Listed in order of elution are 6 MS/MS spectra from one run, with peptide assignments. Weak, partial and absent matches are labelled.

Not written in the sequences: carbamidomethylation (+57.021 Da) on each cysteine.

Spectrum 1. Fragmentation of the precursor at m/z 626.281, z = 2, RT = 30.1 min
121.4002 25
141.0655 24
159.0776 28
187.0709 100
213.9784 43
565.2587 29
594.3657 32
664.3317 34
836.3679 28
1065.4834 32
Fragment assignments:
| m/z | ion |
|---|---|
| 565.26 | y5 |
| 664.33 | y6 |
| 836.37 | y8 |
| 1065.48 | y11 |
| 187.07 | b2 |
| 159.08 | a2 |
Peptide call: GEAGTGDVSEAMK
Conf.: probable, 90%
Also possible: none found
Modifications: none; Molecular formula: C49H82N14O22S

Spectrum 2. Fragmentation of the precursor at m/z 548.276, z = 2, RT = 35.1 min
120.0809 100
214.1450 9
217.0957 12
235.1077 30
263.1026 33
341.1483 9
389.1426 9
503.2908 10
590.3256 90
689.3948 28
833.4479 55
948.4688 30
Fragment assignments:
| m/z | ion |
|---|---|
| 503.29 | y5 |
| 590.33 | y6 |
| 689.39 | y7 |
| 833.45 | y9 |
| 948.47 | y10 |
| 263.10 | b2 |
| 389.14 | b4-H2O |
| 235.11 | a2 |
| 120.08 | Imm-F |
Peptide call: FDGSVSAGTVR
Conf.: confident, 99%
Also possible: none found
Modifications: none; Molecular formula: C46H74N14O17

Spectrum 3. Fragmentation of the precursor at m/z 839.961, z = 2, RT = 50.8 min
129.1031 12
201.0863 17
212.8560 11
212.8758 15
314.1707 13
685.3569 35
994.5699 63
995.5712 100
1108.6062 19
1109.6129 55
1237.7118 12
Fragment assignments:
| m/z | ion |
|---|---|
| 994.57 | y9 |
| 1108.61 | y10 |
| 201.09 | b2 |
| 314.17 | b3 |
| 685.36 | b6 |
Peptide call: AELEKNPNPEVALVR
Conf.: probable, 90%
Also possible: none found
Modifications: none; Molecular formula: C73H123N21O24

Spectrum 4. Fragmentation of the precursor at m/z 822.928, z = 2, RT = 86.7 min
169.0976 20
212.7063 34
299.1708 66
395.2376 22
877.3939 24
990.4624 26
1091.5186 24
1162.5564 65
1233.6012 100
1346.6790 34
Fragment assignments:
| m/z | ion |
|---|---|
| 877.39 | y7 |
| 1091.52 | y9 |
| 1162.56 | y10 |
| 1233.60 | y11 |
| 1346.68 | y12 |
| 299.17 | b3 |
Peptide call: QGLLAATISEEDLER
Conf.: probable, 90%
Also possible: none found
Modifications: none; Molecular formula: C69H117N19O27

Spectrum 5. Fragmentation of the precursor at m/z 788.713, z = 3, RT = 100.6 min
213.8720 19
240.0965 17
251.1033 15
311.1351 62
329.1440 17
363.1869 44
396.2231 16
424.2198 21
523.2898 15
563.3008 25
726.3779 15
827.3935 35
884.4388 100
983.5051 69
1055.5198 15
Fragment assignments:
| m/z | ion |
|---|---|
| 363.19 | y3 |
| 563.30 | y5 |
| 726.38 | y6 |
| 884.44 | y8 |
| 983.51 | y9 |
| 329.14 | b3 |
| 827.39 | b8 |
| 1055.52 | b10 |
| 240.10 | b2-H2O |
| 311.14 | b3-H2O |
| 424.22 | b4-H2O |
| 523.29 | b5-H2O |
| 251.10 | internal YS |
Peptide call: EQAIVNGDIDYYVGTYSITDK
Conf.: probable, 90%
Also possible: none found
Modifications: none; Molecular formula: C105H158N24O38

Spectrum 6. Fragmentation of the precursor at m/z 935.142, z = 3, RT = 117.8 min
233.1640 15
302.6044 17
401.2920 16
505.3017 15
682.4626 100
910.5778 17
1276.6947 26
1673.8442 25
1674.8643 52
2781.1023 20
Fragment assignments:
| m/z | ion |
|---|---|
| 401.29 | y3 |
| 682.46 | y6 |
| 910.58 | y8 |
| 1276.69 | y12 |
| 1673.84 | y16 |
Peptide call: GYYSGVAALFTPNADGGHDLDAPILIR
Conf.: possible, 60%
Also possible: none found

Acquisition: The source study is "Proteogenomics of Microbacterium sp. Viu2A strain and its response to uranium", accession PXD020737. Sample: Microbacterium sp. Recorded for this sample: strain: Viu2A. Proteolysis was carried out with trypsin. Instrument for these spectra: Q Exactive HF.